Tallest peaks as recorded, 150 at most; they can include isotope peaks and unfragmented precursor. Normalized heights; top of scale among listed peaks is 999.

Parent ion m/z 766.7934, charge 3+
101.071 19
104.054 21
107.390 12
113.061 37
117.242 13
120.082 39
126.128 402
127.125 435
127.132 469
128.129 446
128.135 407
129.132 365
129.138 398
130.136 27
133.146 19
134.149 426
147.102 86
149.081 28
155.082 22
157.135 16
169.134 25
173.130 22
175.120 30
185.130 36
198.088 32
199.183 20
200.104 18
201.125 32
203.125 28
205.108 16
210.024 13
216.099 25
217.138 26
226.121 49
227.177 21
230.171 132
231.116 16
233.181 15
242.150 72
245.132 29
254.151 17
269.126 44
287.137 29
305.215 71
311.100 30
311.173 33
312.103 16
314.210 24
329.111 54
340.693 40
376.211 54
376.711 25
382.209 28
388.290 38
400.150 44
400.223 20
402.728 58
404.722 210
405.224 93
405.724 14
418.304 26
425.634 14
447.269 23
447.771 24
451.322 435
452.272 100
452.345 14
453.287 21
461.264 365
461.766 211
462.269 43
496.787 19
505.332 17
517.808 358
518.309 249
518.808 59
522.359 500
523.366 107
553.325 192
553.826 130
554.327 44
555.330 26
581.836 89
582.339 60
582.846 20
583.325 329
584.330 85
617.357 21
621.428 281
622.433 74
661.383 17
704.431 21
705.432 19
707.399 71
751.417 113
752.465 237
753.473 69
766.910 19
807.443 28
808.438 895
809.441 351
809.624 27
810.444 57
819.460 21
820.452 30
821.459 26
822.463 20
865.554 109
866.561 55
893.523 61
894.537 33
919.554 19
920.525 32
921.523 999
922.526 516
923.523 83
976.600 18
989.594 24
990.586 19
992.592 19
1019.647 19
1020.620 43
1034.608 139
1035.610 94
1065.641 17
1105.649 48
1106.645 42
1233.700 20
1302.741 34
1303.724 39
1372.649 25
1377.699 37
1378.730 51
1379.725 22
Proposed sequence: [+304.2071]-FMPAGLIAGASLLMVAK[+304.2071]
How sure: 0.99
Chemical formula: C94[13C]14H182N20[15N]4O25S2
Error: +3.6 ppm
Explained intensity: 70%
Backbone bonds with an ion: 12 of 16
From protein: Transmembrane protein 14C (Tmem14c, Q9CQN6)
Location: 87-103
Species: Mus musculus
Annotation: 104.054 = imm. M | 120.082 = imm. F | 126.128 = reporter | 127.125 = reporter | 127.132 = reporter | 128.129 = reporter | 128.135 = reporter | 129.132 = reporter | 129.138 = reporter | 130.136 = reporter | 133.146 = reporter | 134.149 = reporter | 157.135 = internal IA-CO | 173.130 = internal SL-CO | 185.130 = internal IA | 198.088 = internal GAS-H2O | 199.183 = internal LI-CO | 200.104 = internal AGA | 201.125 = internal SL | 216.099 = internal GAS | 217.138 = internal LM-CO | 226.121 = internal PAG | 227.177 = internal LI | 231.116 = internal MV | 242.150 = internal AGL | 245.132 = internal LM | 287.137 = internal AGAS | 305.215 = tag ion | 314.210 = internal SLL | 451.322 = y1 | 505.332 = y2-NH3 | 522.359 = y2 | 523.366 = y2 isotope | 583.325 = b2 | 584.330 = b2 isotope | 621.428 = y3 | 622.433 = y3 isotope | 751.417 = b4 | 752.465 = y4 | 753.473 = y4 isotope | 808.438 = b5 | 809.441 = b5 isotope | 810.444 = b5 2nd isotope | 865.554 = y5 | 866.561 = y5 isotope | 893.523 = a6 | 921.523 = b6 | 922.526 = b6 isotope | 923.523 = b6 2nd isotope | 1034.608 = b7 | 1035.610 = b7 isotope | 1105.649 = b8 | 1106.645 = b8 isotope | 1233.700 = b10

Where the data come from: Sample: Mus musculus. Sample details: material: medial prefrontal cortex. Enzymatic digestion was performed using trypsin. Which instrument? Orbitrap Fusion Lumos.